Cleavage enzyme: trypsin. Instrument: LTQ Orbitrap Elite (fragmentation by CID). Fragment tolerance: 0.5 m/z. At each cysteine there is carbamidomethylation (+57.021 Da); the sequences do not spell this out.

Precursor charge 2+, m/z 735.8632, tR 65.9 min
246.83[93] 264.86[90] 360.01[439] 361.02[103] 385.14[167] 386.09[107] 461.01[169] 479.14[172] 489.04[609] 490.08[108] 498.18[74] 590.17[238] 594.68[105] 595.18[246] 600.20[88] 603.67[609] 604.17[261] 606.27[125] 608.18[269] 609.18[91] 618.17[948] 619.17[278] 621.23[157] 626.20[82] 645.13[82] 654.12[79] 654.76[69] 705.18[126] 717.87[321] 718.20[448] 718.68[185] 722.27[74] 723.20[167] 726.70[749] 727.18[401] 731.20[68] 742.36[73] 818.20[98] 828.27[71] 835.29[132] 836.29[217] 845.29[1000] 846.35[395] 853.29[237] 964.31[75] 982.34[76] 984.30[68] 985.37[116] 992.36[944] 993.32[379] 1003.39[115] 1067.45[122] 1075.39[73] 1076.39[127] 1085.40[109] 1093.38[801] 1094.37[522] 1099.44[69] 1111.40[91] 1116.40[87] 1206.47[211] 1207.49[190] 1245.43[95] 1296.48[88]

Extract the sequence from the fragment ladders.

Given a precursor m/z of 735.8632 and a charge of 2+, the neutral mass equals 1469.712 Da.

y ions read from the C-terminal end; the starting point is water plus a proton (19.018):
y? 360.01: +340.99 = a gap of unknown composition
y? 489.04: +129.03 = E
y? 618.17: +129.13 = E
y? 731.20: +113.03 = L/I
y? 845.29: +114.09 = N
y? 992.36: +147.07 = F
y? 1093.38: +101.02 = T
y? 1206.47: +113.09 = L/I
Gap between the last y ion and the whole peptide (MH+): 264.25 = a gap that could be T + Y

With a proton (1.007) as the starting point, the b ladder from the N-terminus reads:
b2 264.86: +263.85 = a gap that could be T + Y
b4 479.14: +214.28 = a gap that could be D + V, or L/I + T
b5 626.20: +147.06 = F
b7 853.29: +227.09 = a gap that could be A + R, or K/Q + V, or L/I + N
b8 982.34: +129.05 = E
b9 1111.40: +129.06 = E
b11 1296.48: +185.08 = a gap that could be A + N, or G + K/Q
Step from the last b ion to MH+ less water: 156.23 = R

These singly charged ions give only part of the sequence: [gap 263.85]LTFNLEE[gap 185.08]R. Mass does not tell L from I, so L stands for either.

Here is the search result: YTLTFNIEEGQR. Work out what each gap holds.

YT accounts for the 263.85 gap (calc. 264.111).
GQ accounts for the 185.08 gap (calc. 185.080).
Peptide mass: 1469.715 Da (calculated).

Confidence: secure
Annotated peaks: 360.01: y3, 489.04: y4, 618.17: y5, 731.20: y6, 845.29: y7, 992.36: y8, 1093.38: y9, 1206.47: y10, 603.67: y10^2, 654.12: y11^2, 264.86: b2, 479.14: b4, 626.20: b5, 853.29: b7, 982.34: b8, 1111.40: b9, 1296.48: b11, 600.20: y5-H2O, 828.27: y7-NH3, 1075.39: y9-H2O, 1076.39: y9-NH3, 461.01: b4-H2O, 608.18: b5-H2O, 722.27: b6-H2O, 723.20: b6-NH3, 835.29: b7-H2O, 836.29: b7-NH3, 964.31: b8-H2O, 726.70: p-H2O^2, 361.02: y3 M+1, 490.08: y4 M+1, 609.18: b5-H2O M+1, 619.17: y5 M+1, 846.35: y7 M+1, 993.32: y8 M+1, 1094.37: y9 M+1, 1207.49: y10 M+1